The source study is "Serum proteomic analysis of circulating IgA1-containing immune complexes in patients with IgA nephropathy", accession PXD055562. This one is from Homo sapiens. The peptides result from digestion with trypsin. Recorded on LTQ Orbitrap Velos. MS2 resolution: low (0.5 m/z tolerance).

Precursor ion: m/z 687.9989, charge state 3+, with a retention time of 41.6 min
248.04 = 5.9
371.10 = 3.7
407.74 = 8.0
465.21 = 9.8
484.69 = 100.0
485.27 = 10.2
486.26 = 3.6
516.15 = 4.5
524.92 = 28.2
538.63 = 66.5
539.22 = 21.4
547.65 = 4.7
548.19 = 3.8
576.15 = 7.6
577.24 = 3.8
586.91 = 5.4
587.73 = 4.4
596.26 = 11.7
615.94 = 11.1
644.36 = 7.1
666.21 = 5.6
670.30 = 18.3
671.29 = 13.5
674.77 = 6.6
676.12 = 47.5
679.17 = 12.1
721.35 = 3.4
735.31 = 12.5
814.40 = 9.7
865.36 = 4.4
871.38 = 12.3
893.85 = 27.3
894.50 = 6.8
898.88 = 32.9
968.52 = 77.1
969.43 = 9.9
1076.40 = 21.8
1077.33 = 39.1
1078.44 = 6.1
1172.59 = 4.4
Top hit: QFGPYCGHGFPGPLNIETK
P(correct): 0.90
Chemical formula: C95H136N24O26S
Precursor error: -1.4 ppm
Backbone bonds with an ion: 6 of 18
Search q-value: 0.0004
Measured neutral mass: 2060.975 Da
Peak annotations:
248.04 = 5.9 none
371.10 = 3.7 none
407.74 = 8.0 y7++
465.21 = 9.8 b9-H2O++
484.69 = 100.0 y9++
485.27 = 10.2 none
486.26 = 3.6 none
516.15 = 4.5 none
524.92 = 28.2 none
538.63 = 66.5 b10-H2O++
539.22 = 21.4 none
547.65 = 4.7 b10++
548.19 = 3.8 none
576.15 = 7.6 b5-NH3
577.24 = 3.8 b5-NH3 isotope
586.91 = 5.4 y11++
587.73 = 4.4 none
596.26 = 11.7 b11++
615.94 = 11.1 b12-H2O++
644.36 = 7.1 none
666.21 = 5.6 none
670.30 = 18.3 none
671.29 = 13.5 none
674.77 = 6.6 y13-H2O++
676.12 = 47.5 none
679.17 = 12.1 b6-NH3
721.35 = 3.4 none
735.31 = 12.5 y14++ or b7-H2O
814.40 = 9.7 y7
865.36 = 4.4 y16++
871.38 = 12.3 y8
893.85 = 27.3 y17++
894.50 = 6.8 none
898.88 = 32.9 b17-H2O++
968.52 = 77.1 y9
969.43 = 9.9 y9 isotope
1076.40 = 21.8 b10-H2O
1077.33 = 39.1 none
1078.44 = 6.1 none
1172.59 = 4.4 y11